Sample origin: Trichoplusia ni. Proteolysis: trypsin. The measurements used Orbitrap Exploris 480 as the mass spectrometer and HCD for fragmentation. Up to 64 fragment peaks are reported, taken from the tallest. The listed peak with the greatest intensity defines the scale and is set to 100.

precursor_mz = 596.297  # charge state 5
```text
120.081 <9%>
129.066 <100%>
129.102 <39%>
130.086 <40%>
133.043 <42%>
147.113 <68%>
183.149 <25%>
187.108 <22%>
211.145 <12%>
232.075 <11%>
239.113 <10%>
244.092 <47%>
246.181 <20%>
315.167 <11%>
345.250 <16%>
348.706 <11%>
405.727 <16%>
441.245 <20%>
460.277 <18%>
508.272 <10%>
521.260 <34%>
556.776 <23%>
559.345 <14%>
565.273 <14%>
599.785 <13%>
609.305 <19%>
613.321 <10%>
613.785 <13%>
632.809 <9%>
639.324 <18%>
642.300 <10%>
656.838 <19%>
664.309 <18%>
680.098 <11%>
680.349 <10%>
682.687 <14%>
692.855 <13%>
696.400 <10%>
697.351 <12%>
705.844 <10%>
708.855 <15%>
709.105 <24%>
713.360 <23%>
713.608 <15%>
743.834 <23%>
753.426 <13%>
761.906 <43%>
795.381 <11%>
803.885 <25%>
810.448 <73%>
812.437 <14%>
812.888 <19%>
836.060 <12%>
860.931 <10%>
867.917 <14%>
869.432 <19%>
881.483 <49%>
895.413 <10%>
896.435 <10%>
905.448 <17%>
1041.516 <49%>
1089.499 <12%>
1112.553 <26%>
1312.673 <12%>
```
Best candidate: GADVNRM(+15.99)TALGDHTPLSLAC(+57.02)AGGHVDVVK
Certainty: 99%
Chemical formula: C124H205N39O42S2; Calculated monoisotopic mass: 2976.4546 Da; Bonds covered: 18 of 28; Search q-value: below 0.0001; Species: Trichoplusia ni; Measured neutral mass: 2976.449 Da; Order not shown by the fragments: G1-A2, V4-A9, L10-H13, P15-L16
Explained peaks: 129.066 b2; 129.102 y1-H2O; 130.086 y1-NH3; 133.043 imm. C(cam); 147.113 y1; 183.149 internal PL-CO; 211.145 internal PL; 232.075 internal AC(+57.02); 239.113 internal HT; 244.092 b3; 246.181 y2; 345.250 y3; 348.706 y6(2+); 405.727 y8(2+); 441.245 y9(2+); 460.277 y4; 508.272 y15(3+); 521.260 y10(2+); 556.776 y11(2+); 559.345 y5; 613.321 y12(2+); 656.838 y13(2+); 682.687 y20(3+); 696.400 y6; 753.426 y7; 761.906 y15(2+); 810.448 y8; 812.437 y16(2+); 867.917 b17-H2O(2+); 881.483 y9; 1041.516 y10; 1112.553 y11; 1312.673 y13